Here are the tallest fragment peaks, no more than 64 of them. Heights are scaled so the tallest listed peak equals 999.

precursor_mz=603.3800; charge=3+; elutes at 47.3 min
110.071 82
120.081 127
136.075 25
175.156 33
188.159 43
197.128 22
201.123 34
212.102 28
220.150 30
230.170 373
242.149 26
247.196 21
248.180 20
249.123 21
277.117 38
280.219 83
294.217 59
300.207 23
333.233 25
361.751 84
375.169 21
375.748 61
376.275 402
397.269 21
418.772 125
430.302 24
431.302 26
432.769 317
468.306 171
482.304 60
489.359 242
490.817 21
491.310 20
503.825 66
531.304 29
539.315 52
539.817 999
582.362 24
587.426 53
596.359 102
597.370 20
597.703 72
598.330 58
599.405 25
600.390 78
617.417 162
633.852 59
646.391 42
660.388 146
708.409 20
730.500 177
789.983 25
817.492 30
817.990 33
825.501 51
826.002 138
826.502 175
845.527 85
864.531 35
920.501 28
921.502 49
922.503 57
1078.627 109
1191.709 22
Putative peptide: (tmt)-K(tmt)YNVDIQIK(tmt) - confident, 99%
Molecular formula: C75[13C]12H145N16[15N]3O21
Error: +0.3 ppm
Observed mass: 1807.118 Da
Annotation: imm. Y 136.075; whole tag 230.170; IQ internal 242.149; b1^2 294.217; b2^2 375.748; y1 376.275; b3^2 432.769; b4^2 482.304; y2 489.359; b5-NH3^2 531.304; b5^2 539.817; b1 587.426; b6^2 596.359; parent-H2O^3 597.370; parent-NH3^3 597.703; y3-H2O 599.405; y3-NH3 600.390; y3 617.417; b7^2 660.388; y4 730.500; y5 845.527; b3 864.531; b5 1078.627; b6 1191.709

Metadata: The protein sample was treated with trypsin for digestion.